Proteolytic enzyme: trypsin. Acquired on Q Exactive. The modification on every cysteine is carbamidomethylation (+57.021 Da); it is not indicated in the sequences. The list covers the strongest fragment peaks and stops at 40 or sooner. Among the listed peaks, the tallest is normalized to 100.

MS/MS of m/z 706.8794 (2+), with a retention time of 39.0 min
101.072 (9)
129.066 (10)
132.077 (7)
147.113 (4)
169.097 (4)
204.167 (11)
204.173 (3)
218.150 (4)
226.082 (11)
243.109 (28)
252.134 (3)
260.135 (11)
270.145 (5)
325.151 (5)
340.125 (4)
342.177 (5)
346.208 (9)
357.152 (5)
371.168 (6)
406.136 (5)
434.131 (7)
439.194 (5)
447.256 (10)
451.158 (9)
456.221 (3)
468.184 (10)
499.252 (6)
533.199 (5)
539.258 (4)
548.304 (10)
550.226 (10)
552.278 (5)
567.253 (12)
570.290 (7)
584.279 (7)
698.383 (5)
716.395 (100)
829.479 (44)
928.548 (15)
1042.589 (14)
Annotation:
147.113: y1
218.150: y2
346.208: y4
447.256: y5
548.304: y6
716.395: y8
829.479: y9
928.548: y10
1042.589: y11
129.066: b2
243.109: b3
371.168: b4
584.279: b6
698.383: y8-H2O
226.082: b3-NH3
468.184: b5-NH3
567.253: b6-NH3
101.072: a2
169.097: internal PA
252.134: internal PAT-H2O
270.145: internal PAT
342.177: internal QNV
357.152: internal NQN
456.221: internal NQNV
499.252: internal PATTGA
Rank 1: GANQNVIPATTGAAK
Reliability: 99%
PTMs: none
Molecular formula: C59H101N19O21
Calculated monoisotopic mass: 1411.7419 Da
Intensity explained: 78%
Bonds covered: 11 of 14
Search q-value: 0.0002
Observed mass: 1411.744 Da
Stretches of unproven order: G1-A2, P8-A9, G12-A13